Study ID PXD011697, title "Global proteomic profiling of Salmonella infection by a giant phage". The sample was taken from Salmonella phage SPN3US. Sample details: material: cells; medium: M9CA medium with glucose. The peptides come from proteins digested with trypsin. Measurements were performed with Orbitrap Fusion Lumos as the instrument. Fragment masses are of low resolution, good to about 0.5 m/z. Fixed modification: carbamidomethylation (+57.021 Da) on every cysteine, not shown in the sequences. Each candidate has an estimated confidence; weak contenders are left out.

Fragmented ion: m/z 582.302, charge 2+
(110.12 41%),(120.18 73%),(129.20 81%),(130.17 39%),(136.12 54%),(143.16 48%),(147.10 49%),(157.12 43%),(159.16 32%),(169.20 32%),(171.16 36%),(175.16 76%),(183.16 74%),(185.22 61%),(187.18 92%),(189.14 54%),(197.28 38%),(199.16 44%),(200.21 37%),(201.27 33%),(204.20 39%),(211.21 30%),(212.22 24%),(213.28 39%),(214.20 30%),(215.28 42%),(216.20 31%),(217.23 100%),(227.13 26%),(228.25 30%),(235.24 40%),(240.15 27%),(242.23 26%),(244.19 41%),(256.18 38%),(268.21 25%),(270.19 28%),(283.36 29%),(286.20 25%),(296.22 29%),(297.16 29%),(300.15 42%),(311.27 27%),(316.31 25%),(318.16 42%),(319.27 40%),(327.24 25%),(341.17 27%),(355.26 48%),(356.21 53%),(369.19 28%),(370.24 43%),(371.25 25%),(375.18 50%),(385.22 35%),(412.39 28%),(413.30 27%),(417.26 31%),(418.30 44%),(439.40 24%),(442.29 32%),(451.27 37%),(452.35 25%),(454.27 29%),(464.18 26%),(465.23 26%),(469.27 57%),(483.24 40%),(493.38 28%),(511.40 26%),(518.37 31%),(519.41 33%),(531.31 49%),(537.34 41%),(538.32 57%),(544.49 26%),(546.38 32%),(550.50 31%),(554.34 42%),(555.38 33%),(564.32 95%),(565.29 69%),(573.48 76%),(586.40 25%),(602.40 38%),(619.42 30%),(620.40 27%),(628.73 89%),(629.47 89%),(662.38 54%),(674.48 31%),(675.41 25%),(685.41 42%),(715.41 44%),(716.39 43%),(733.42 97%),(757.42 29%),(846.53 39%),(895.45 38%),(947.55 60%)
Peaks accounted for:
147.10,y1 +K
204.20,y2 +G
418.30,y4 +VD
531.31,y5 +I
662.38,y6 +M
733.42,y7 +A
846.53,y8 +L
947.55,y9 +T
318.16,b3 +SET
300.15,b3-H2O
189.14,a2
573.48,precursor-H2O++
Best candidate: SETLAMIVDGK, probability 0.99
Formula: C49H86N12O18S
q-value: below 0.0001